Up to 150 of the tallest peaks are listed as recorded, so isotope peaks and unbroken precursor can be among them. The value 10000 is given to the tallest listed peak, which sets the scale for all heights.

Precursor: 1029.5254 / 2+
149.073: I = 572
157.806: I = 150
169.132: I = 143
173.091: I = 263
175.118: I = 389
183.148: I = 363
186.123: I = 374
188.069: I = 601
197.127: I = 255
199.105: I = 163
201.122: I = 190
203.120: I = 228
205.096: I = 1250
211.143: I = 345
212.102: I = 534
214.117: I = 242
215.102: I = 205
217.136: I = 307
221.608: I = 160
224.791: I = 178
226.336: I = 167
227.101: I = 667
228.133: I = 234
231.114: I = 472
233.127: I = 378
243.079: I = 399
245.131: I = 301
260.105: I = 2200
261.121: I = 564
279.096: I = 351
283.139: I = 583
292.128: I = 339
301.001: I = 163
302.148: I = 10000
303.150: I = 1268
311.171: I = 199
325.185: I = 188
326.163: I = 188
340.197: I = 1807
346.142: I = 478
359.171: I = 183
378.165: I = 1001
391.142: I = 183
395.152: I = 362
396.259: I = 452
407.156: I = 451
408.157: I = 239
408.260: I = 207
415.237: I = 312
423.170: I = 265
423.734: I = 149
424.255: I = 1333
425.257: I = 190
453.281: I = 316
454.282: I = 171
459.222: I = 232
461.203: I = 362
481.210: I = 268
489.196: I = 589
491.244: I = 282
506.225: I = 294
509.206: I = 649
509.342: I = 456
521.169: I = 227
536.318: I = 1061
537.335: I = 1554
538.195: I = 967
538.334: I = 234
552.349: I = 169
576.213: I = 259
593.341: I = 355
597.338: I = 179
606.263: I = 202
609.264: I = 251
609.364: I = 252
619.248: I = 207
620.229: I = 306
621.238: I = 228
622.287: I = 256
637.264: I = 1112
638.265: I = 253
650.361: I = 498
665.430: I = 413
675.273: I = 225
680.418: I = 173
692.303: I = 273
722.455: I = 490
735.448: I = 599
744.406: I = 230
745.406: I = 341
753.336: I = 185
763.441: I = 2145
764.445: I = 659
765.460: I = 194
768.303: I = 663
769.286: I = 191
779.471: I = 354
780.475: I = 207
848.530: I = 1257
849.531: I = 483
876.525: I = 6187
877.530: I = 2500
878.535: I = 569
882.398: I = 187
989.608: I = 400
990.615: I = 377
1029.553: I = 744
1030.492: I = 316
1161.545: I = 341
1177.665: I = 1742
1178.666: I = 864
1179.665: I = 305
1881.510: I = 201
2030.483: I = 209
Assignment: MQYDVMIPGGKPVGGLIPW (confident)
Molecular formula: C96H148N22O24S2 | Calculated monoisotopic mass: 2057.0478 Da | Mass error: -5.6 ppm | Explained intensity: 48% | Cleavage: one end was not made by the enzyme | Order not fixed by the main ion series: M1-Q2, P8-L16
Fragment assignments:
y1: 205.10
y2: 302.15
y3: 415.24
y12: 1177.67
b2: 260.11
b3: 423.17
b4: 538.20
b5: 637.26
b6: 768.30
b2-NH3: 243.08
b4-NH3: 521.17
b5-H2O: 619.25
a5: 609.26
PGG internal: 212.10
VGG internal: 214.12
GGL internal: 228.13
PVGG internal: 311.17
IPGG internal: 325.19
PGGK internal: 340.20
DVM internal: 346.14
YDV internal: 378.17
QYD internal: 407.16
PVGGL internal: 424.26
DVMI internal: 459.22
QYDV internal: 506.23
YDVM internal: 509.21
PGGKPV internal: 536.32
PVGGLI internal: 537.34
y2 iso1: 303.15
QYD internal iso1: 408.16
PVGGL internal iso1: 425.26
PVGGLI internal iso1: 538.33
b5 iso1: 638.27
y12 iso1: 1178.67
y12 iso2: 1179.67

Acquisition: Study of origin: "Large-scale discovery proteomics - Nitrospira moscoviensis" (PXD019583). Organism(s): Nitrospira moscoviensis. The sample: run type: fraction series; strain: M-1; genome: NZ_CP011801.1; material: cells; medium: NOB mineral salts medium with nitrite; setting: membrane bioreactor, steady state; extract: soluble protein fraction, high pH reversed-phase fractionated; fraction: high pH fraction 7. The protease here was trypsin. Run on Q Exactive.